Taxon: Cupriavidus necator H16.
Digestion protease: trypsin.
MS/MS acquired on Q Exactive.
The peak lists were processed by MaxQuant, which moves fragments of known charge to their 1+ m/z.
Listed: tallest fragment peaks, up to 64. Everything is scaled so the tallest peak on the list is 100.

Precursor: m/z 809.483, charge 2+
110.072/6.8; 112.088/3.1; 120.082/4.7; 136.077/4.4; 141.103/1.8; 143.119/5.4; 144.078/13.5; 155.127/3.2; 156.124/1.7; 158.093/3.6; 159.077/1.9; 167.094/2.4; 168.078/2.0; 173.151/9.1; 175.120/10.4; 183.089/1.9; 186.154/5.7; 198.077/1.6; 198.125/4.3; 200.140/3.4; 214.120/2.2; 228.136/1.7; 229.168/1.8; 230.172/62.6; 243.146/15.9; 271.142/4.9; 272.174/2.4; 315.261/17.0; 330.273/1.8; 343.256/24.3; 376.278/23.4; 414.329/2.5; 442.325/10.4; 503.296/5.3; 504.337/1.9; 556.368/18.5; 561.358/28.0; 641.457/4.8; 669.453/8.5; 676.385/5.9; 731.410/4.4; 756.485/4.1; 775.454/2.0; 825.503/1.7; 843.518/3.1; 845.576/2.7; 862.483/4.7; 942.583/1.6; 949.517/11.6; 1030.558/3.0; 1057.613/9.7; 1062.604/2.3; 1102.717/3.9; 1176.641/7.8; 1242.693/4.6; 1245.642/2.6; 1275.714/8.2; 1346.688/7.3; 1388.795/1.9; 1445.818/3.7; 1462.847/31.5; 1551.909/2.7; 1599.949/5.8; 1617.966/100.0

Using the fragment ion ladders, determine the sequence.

For precursor m/z 809.483 and charge 2+: neutral mass 1616.951 Da.

y ions, from the C-terminus, starting at water plus a proton (19.018):
y1 376.278: +357.260 = K(+229.16)
y2 504.337: +128.059 = Q
y3 561.358: +57.021 = G
y4 676.385: +115.027 = a gap consistent with D
y5 775.454: +99.069 = V
y6 862.483: +87.029 = S
y7 949.517: +87.034 = S
y8 1062.604: +113.087 = L/I
y9 1176.641: +114.037 = N
y10 1275.714: +99.073 = V
Beyond the last y ion, up to the whole peptide (MH+): 342.24 = L/I with the terminal +229.16

In the b series, reading runs from the N-terminus and begins at a proton (1.007):
b1 343.256: +342.249 = L/I with the terminal +229.16
b2 442.325: +99.069 = V
b3 556.368: +114.043 = N
b4 669.453: +113.085 = L/I
b5 756.485: +87.032 = S
b6 843.518: +87.033 = S
b7 942.583: +99.065 = V
b8 1057.613: +115.030 = a gap consistent with D
b10 1242.693: +185.080 = tentatively A + N, or G + Q, order unknown
The last b ion falls 357.26 short of MH+ minus water, which corresponds to K(+229.16)

From these steps alone: (tmt)-LVNLSSV[115.030 Da]GQK(tmt). Leu and Ile weigh the same, so both are written L.

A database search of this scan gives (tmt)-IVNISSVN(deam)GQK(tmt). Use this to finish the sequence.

115.030 = N(deam) (calculated 115.027)
Whole peptide: calculated 1616.950 Da, measured 1616.951.

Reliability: 0.99
Peak assignments: tag ion (230.172), a1 (315.261), b1 (343.256), y1 (376.278), a2 (414.329), b2 (442.325), y2 (504.337), b3 (556.368), y3 (561.358), a4 (641.457), b4 (669.453), y4 (676.385), b5 (756.485), y5 (775.454), b6-H2O (825.503), b6 (843.518), y6 (862.483), b7 (942.583), y7 (949.517), b8 (1057.613), y8 (1062.604), y9 (1176.641), b10 (1242.693), y10 (1275.714), precursor (1617.966)